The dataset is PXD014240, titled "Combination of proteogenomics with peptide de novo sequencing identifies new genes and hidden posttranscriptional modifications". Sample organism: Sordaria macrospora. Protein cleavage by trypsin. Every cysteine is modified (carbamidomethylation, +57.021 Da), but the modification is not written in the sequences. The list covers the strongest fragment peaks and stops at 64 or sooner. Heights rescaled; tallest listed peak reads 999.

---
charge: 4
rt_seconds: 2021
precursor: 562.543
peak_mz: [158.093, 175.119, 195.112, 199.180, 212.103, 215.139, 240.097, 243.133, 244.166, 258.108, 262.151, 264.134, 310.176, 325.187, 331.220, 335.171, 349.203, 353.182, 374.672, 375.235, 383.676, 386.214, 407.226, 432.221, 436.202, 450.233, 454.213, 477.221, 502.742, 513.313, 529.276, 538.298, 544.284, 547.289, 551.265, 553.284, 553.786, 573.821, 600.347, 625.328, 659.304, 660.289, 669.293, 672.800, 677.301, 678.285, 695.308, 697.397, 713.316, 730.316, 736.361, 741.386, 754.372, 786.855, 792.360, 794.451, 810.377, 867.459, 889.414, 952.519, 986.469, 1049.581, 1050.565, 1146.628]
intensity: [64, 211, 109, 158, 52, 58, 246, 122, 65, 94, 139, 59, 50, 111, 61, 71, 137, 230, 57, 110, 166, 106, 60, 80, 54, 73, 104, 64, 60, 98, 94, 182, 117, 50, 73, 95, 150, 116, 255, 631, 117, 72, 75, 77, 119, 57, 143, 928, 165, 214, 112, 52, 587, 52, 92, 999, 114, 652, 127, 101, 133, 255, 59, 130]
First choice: QSTHASTPPPPPPSAPPSGPALR, 99%
Mods: none | Calculated monoisotopic mass: 2246.1444 Da | Intensity explained: 45% | Cleavages seen: 11 of 22 | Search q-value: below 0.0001 | Precursor neutral mass: 2246.143 Da
Identified fragments:
158.093 y1-NH3
175.119 y1
195.112 internal-PP
349.203 y7++
353.182 internal-PPSA
450.233 internal-PPPSA
502.742 b10++
513.313 y5
547.289 internal-PPPPSA
551.265 b11++
573.821 y12++
600.347 y6
695.308 b7-H2O
697.397 y7
713.316 b7
792.360 b8-H2O
794.451 y8
810.377 b8
889.414 b9-H2O
952.519 y10
986.469 b10-H2O
1049.581 y11
1146.628 y12